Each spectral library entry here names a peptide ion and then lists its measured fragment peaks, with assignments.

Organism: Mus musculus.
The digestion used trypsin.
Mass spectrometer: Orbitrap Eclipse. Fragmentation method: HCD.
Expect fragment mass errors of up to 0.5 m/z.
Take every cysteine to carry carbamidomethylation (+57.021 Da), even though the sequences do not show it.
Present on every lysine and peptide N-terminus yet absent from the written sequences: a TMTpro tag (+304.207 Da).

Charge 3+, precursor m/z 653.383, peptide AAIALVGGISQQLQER
1215.9/77 [y11 13C]
1214.9/98 [y11]
1118.0/67
1116.8/380 [y10 13C]
1115.8/529 [y10]
1098.8/50 [y10-NH3]
1059.8/96 [y9 13C]
1058.8/150 [y9]
1001.7/60 [y8]
959.0/88 [b8 13C]
957.8/142 [b8]
901.9/45
900.7/56 [b7]
889.7/308 [y7 13C]
888.6/456 [y7]
871.6/54 [y7-NH3]
844.9/59 [b6 13C]
843.8/108 [b6]
802.8/72 [y6 13C]
801.6/136 [y6]
745.8/262 [b5 13C]
744.7/619 [b5]
674.8/70
673.5/144 [y5]
646.6/74
632.8/253
631.6/999 [b4]
573.2/46
561.8/69
560.6/371 [b3]
545.5/138 [y4]
479.7/56 [b8²⁺]
451.2/146 [b7²⁺]
447.4/150 [b2]
432.3/107 [y3]
422.6/143 [b6²⁺]
376.4/72 [b1]
373.0/198 [b5²⁺]
316.4/212 [b4²⁺]
304.3/77 [y2]
Match confidence: 0.99